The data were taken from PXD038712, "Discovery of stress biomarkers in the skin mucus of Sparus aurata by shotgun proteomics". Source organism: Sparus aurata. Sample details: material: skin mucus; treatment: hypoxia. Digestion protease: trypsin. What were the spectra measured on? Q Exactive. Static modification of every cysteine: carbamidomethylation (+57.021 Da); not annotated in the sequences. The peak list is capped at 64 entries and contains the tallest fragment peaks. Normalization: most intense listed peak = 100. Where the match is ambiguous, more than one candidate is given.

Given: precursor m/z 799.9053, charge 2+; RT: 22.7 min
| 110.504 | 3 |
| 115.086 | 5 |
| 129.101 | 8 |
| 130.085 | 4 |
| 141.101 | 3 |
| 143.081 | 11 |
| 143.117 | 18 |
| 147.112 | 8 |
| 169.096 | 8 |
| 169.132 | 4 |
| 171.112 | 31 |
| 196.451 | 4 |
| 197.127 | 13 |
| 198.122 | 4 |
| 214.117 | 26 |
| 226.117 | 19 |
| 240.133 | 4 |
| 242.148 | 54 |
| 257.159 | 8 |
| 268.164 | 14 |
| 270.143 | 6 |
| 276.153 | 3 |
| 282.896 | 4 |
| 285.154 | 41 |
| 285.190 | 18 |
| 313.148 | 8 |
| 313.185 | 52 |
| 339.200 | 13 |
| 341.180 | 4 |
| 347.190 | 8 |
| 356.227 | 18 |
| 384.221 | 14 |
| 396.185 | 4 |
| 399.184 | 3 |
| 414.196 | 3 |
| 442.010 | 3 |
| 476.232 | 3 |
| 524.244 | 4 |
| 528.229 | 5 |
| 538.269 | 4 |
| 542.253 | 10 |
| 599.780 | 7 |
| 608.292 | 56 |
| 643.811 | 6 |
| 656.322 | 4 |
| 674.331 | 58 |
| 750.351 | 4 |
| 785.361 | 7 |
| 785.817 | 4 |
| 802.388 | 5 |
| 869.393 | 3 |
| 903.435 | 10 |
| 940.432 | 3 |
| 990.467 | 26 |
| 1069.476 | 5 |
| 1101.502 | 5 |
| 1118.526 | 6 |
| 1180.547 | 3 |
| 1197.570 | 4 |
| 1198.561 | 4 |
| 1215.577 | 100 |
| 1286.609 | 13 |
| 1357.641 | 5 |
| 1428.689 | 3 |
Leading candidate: AVAAAPQSTQPTEAEK
Confidence: near certain
Calculated mass: 1597.7948 Da
Mass error: +0.8 ppm
Bonds covered: 13 of 15
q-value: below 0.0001
Source protein: Alpha-type protein kinase domain-containing protein (alpk1, A0A671U1T3)
Protein's organism: Sparus aurata
Interpreted peaks:
m/z 115.086: internal-AA-CO
m/z 129.101: y1-H2O
m/z 130.085: y1-NH3
m/z 141.101: internal-AP-CO
m/z 143.081: internal-AA
m/z 143.117: a2
m/z 147.112: y1
m/z 169.096: internal-AP
m/z 171.112: b2
m/z 198.122: internal-PQ-CO
m/z 214.117: internal-AAA
m/z 226.117: internal-PQ
m/z 240.133: internal-AAP
m/z 242.148: b3
m/z 276.153: y2
m/z 285.190: a4
m/z 313.148: internal-PQS
m/z 313.185: b4
m/z 347.190: y3
m/z 356.227: a5
m/z 384.221: b5
m/z 399.184: internal-PTEA
m/z 414.196: internal-PQST
m/z 476.232: y4
m/z 528.229: internal-PTEAE
m/z 542.253: internal-PQSTQ
m/z 599.780: y11-NH3²⁺
m/z 608.292: y11²⁺
m/z 643.811: y12²⁺
m/z 656.322: y6-H2O
m/z 674.331: y6
m/z 785.361: y7-NH3
m/z 802.388: y7
m/z 903.435: y8
m/z 990.467: y9
m/z 1101.502: y10-NH3
m/z 1118.526: y10
m/z 1197.570: y11-H2O
m/z 1215.577: y11
m/z 1286.609: y12
m/z 1357.641: y13
m/z 1428.689: y14